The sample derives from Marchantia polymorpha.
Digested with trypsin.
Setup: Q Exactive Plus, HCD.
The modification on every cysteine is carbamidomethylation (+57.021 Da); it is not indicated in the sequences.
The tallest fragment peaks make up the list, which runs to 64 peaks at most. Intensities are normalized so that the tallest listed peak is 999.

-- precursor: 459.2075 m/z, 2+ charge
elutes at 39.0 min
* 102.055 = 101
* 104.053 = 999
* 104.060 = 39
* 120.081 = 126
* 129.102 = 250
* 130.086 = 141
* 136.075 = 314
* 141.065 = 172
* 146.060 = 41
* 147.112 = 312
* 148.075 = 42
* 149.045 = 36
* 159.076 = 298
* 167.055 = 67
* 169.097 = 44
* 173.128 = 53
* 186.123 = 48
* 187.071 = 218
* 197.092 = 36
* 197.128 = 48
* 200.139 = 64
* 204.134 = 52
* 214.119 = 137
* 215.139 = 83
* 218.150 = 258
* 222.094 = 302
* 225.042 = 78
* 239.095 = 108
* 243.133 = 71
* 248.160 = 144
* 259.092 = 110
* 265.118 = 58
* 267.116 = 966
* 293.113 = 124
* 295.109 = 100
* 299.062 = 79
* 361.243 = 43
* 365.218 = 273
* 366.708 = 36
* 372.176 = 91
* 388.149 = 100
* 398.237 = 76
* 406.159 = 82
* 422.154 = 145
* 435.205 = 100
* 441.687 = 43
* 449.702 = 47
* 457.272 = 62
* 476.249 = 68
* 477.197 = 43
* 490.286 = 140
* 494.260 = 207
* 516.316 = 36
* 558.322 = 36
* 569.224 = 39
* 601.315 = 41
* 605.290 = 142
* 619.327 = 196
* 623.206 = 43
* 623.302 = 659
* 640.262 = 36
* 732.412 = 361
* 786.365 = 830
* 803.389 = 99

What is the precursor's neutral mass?
The value is 916.400 Da, the product of (m/z − 1.00728) and 2.

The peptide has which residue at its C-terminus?
The residue is lysine (K).

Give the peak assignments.
* 104.05 = imm. M
* 267.12 = a2
* 786.37 = y6
* 623.30 = y5
* 136.08 = imm. Y
* 147.11 = y1
* 365.22 = y3
* 218.15 = y2
* 129.10 = y1-H2O
* 494.26 = y4
* 422.15 = internal-YEE
* 605.29 = y5-H2O
* 130.09 = y1-NH3
* 120.08 = imm. F
* 293.11 = internal-YE
* 259.09 = internal-EE
* 102.06 = imm. E
* 295.11 = b2
* 388.15 = internal-EEF-H2O
* 406.16 = internal-EEF
* 476.25 = y4-H2O
* 200.14 = y2-H2O
* 265.12 = internal-YE-CO
* 477.20 = internal-EEFA
* 569.22 = internal-YEEF

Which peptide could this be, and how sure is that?
MYEEFAK (prob. 99%)
Further peaks fit a co-eluting peptide: GELEEITK/2 at m/z 459.74, with b2 187.07, y2 248.16, y3 361.24, y4 490.29, y5 619.33, y6 732.41